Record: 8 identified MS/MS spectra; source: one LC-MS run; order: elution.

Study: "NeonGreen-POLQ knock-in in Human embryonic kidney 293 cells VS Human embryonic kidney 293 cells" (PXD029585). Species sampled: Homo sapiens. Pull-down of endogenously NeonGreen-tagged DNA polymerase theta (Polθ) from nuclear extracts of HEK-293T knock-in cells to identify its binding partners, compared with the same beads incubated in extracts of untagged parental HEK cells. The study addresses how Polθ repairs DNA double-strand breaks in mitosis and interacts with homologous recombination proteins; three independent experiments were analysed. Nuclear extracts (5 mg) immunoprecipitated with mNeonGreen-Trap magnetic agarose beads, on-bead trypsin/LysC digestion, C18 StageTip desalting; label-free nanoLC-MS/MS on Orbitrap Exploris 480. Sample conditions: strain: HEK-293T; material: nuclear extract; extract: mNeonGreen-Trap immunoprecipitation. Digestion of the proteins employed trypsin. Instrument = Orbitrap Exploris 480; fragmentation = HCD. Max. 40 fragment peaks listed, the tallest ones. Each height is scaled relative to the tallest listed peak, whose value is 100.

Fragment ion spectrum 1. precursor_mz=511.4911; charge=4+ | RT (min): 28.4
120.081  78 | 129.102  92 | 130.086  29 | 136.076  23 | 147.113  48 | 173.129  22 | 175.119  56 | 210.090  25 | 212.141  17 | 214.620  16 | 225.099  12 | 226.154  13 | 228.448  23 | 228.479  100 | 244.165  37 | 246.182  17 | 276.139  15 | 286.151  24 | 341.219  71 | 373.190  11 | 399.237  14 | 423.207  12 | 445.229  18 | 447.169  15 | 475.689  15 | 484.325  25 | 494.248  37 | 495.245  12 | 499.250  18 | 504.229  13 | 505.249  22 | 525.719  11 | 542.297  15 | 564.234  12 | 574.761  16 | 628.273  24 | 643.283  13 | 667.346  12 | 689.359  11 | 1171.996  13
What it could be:
- KM[Oxidation]PMENENHQVFSNPPK, near certain
Backbone bonds with an ion: 10 of 16 | Order not fixed by the main ion series: K1-M2, E5-H9, S13-N14
Peak identities:
- 147.113: y1
- 244.165: y2
- 341.219: y3
- 542.297: y5
- 689.359: y6
- 276.139: b2
- 373.190: b3
- 504.229: b4
- 564.234: b9 2+
- 628.273: b10 2+
- 129.102: y1-H2O
- 130.086: y1-NH3
- 226.154: y2-H2O
- 212.141: b2-CH4SO
- 120.081: immonium F

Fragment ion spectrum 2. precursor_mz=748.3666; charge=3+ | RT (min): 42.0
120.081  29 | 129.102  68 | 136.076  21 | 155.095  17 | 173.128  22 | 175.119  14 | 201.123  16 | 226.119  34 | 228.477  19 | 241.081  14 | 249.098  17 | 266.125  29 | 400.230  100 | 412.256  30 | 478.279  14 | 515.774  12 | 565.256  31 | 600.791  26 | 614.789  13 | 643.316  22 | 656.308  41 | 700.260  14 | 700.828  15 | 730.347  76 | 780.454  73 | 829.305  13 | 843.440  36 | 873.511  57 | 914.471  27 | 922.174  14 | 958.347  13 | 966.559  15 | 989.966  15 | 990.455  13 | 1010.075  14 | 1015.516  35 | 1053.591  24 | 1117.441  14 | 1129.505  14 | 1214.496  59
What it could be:
- LSSFYHHEAGVTALSQDPQR, very likely
Backbone bonds with an ion: 9 of 19 | Order not fixed by the main ion series: L1-S2, S3-G10, Q16-D17, P18-Q19
Peak identities:
- 175.119: y1
- 400.230: y3
- 643.316: y5
- 730.347: y6
- 843.440: y7
- 914.471: y8
- 1015.516: y9
- 201.123: b2
- 1129.505: b10
- 565.256: b10 2+
- 614.789: b11 2+
- 700.828: b13 2+
- 656.308: b12-H2O 2+
- 173.128: a2
- 226.119: int(PQ)
- 120.081: immonium F
- 136.076: immonium Y

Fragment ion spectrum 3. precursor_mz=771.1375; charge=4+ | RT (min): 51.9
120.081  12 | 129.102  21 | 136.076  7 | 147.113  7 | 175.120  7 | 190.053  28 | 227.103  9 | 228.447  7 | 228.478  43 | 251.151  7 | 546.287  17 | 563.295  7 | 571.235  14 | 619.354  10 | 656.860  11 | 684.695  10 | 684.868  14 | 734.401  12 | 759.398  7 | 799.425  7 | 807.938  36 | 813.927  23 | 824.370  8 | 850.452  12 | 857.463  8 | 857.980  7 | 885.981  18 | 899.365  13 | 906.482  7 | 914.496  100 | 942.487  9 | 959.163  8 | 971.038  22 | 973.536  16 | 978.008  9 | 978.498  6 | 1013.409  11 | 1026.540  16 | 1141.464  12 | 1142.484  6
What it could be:
- [Acetyl]-M[Oxidation]QNSHSGVNQLGGVFVNGRPLPDSTRQK, very likely
Backbone bonds with an ion: 12 of 27 | Order not fixed by the main ion series: Q2-V8, N17-D23, S24-Q27
Peak identities:
- 147.113: y1
- 619.354: y5
- 684.868: y12 2+
- 734.401: y13 2+
- 807.938: y14 2+
- 857.463: y15 2+
- 885.981: y16 2+
- 914.496: y17 2+
- 971.038: y18 2+
- 190.053: b1
- 899.365: b8
- 1013.409: b9
- 1141.464: b10
- 571.235: b10 2+
- 129.102: y1-H2O
- 799.425: y14-NH3 2+
- 1026.540: y19-NH3 2+
- 120.081: immonium F

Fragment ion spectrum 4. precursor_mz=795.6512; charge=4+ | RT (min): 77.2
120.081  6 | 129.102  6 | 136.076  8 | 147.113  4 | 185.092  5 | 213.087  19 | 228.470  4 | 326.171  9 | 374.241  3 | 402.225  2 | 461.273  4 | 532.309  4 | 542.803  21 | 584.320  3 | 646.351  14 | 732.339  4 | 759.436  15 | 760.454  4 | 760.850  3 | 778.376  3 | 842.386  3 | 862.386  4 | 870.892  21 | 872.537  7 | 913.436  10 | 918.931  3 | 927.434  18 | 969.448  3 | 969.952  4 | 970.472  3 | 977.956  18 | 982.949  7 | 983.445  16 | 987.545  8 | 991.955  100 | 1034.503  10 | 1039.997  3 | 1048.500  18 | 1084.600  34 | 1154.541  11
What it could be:
- QTMERERQQFEGYGLEIPDILNASNLK, near certain
Backbone bonds with an ion: 15 of 26 | Order not fixed by the main ion series: Q1-E11, N25-L26
Peak identities:
- 147.113: y1
- 374.241: y3
- 461.273: y4
- 532.309: y5
- 646.351: y6
- 759.436: y7
- 987.545: y9
- 1084.600: y10
- 542.803: y10 2+
- 732.339: b11 2+
- 760.850: b12 2+
- 842.386: b13 2+
- 870.892: b14 2+
- 927.434: b15 2+
- 991.955: b16 2+
- 1048.500: b17 2+
- 1154.541: b19 2+
- 129.102: y1-H2O
- 213.087: b2-NH3
- 913.436: b7-H2O
- 862.386: b14-NH3 2+
- 982.949: b16-H2O 2+
- 983.445: b16-NH3 2+
- 326.171: int(IPD)
- 120.081: immonium F
- 136.076: immonium Y

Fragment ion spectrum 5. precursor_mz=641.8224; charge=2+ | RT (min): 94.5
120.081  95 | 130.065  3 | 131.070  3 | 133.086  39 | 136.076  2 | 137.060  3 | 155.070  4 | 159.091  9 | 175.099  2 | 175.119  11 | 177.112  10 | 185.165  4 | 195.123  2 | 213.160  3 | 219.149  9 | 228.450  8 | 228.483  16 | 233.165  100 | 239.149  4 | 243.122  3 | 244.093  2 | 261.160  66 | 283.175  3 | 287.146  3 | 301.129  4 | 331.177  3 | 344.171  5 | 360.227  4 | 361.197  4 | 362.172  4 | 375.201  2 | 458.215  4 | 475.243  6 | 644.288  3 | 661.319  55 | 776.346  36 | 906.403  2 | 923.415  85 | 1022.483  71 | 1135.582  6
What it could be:
- FLVFDWNWR, near certain
Backbone bonds with an ion: 7 of 8 | Order not fixed by the main ion series: F1-L2
Peak identities:
- 175.119: y1
- 361.197: y2
- 475.243: y3
- 661.319: y4
- 776.346: y5
- 923.415: y6
- 1022.483: y7
- 261.160: b2
- 360.227: b3
- 344.171: y2-NH3
- 458.215: y3-NH3
- 644.288: y4-NH3
- 233.165: a2
- 185.165: int(LV-CO)
- 213.160: int(LV)
- 301.129: int(WN)
- 362.172: int(VFD)
- 120.081: immonium F
- 159.091: immonium W

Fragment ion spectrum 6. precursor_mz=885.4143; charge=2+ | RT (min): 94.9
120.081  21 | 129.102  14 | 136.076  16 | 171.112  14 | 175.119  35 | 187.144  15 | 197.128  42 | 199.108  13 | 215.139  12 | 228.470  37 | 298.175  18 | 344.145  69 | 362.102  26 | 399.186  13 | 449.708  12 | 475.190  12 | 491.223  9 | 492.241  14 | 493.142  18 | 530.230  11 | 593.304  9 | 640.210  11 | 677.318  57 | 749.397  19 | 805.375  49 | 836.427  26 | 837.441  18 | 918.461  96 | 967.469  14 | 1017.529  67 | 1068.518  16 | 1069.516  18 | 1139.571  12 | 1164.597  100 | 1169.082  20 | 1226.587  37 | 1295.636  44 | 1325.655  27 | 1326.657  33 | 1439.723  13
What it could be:
- IDDMMFVLQGQWMR, near certain
Backbone bonds with an ion: 9 of 13 | Order not fixed by the main ion series: I1-D3, G10-Q11, W12-M13
Peak identities:
- 175.119: y1
- 492.241: y3
- 677.318: y5
- 805.375: y6
- 918.461: y7
- 1017.529: y8
- 1164.597: y9
- 1295.636: y10
- 344.145: b3
- 475.190: b4
- 362.102: int(DDM)
- 493.142: int(DDMM)
- 120.081: immonium F
Apparently also in the isolation window: LTTPTYGDLNHLVSATMSGVTTCLR, charge 3, m/z 884.45; its peaks: b2 215.139, y5 593.304, y7 749.397, y8 836.427, y9 967.469, y10 1068.518, y12 1226.587, y13 1325.655

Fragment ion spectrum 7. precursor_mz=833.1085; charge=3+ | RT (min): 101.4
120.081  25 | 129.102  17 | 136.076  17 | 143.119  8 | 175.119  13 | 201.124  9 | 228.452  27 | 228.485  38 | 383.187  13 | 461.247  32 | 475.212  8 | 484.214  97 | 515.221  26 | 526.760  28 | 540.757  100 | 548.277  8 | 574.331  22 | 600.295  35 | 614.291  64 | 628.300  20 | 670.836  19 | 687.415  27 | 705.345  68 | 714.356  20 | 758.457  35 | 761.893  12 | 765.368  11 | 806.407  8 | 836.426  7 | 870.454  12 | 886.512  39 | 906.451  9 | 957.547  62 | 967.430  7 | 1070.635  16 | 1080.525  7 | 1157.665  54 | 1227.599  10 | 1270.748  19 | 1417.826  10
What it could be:
- RDGADIHSDLFISIAQALLGGTAR, near certain
Backbone bonds with an ion: 15 of 23 | Order not fixed by the main ion series: R1-D5, S8-D9, G20-A23
Peak identities:
- 175.119: y1
- 461.247: y5
- 574.331: y6
- 687.415: y7
- 758.457: y8
- 886.512: y9
- 957.547: y10
- 1070.635: y11
- 1157.665: y12
- 1270.748: y13
- 1417.826: y14
- 515.221: b5
- 628.300: b6
- 765.368: b7
- 383.187: b7 2+
- 967.430: b9
- 484.214: b9 2+
- 1080.525: b10
- 540.757: b10 2+
- 614.291: b11 2+
- 670.836: b12 2+
- 714.356: b13 2+
- 806.407: b15 2+
- 870.454: b16 2+
- 475.212: b9-H2O 2+
- 705.345: b13-H2O 2+
- 761.893: b14-H2O 2+
- 201.124: int(IS)
- 120.081: immonium F

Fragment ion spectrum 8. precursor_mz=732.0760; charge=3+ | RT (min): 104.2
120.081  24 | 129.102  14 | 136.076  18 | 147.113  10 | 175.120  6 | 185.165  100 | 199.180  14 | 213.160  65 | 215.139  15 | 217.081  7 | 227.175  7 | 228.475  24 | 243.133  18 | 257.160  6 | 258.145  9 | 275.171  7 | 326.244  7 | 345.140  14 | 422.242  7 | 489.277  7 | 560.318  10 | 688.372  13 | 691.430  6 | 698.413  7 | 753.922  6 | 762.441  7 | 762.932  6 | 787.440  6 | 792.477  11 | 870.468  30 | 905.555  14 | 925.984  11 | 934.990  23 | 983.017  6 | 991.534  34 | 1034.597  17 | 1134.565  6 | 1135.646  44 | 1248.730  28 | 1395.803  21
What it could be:
- VLLESEQFLTELTRLFQK, near certain
Backbone bonds with an ion: 14 of 17 | Order not fixed by the main ion series: V1-L2, S5-E6, R14-L15
Peak identities:
- 147.113: y1
- 275.171: y2
- 422.242: y3
- 691.430: y5
- 792.477: y6
- 905.555: y7
- 1034.597: y8
- 1135.646: y9
- 1248.730: y10
- 1395.803: y11
- 698.413: y11 2+
- 762.441: y12 2+
- 870.468: y14 2+
- 934.990: y15 2+
- 991.534: y16 2+
- 213.160: b2
- 326.244: b3
- 129.102: y1-H2O
- 257.160: y2-H2O
- 258.145: y2-NH3
- 753.922: y12-NH3 2+
- 925.984: y15-H2O 2+
- 983.017: y16-NH3 2+
- 185.165: a2
- 199.180: int(LL-CO)
- 215.139: int(LT)
- 217.081: int(ES)
- 227.175: int(LL)
- 243.133: int(LE)
- 345.140: int(SEQ)
- 120.081: immonium F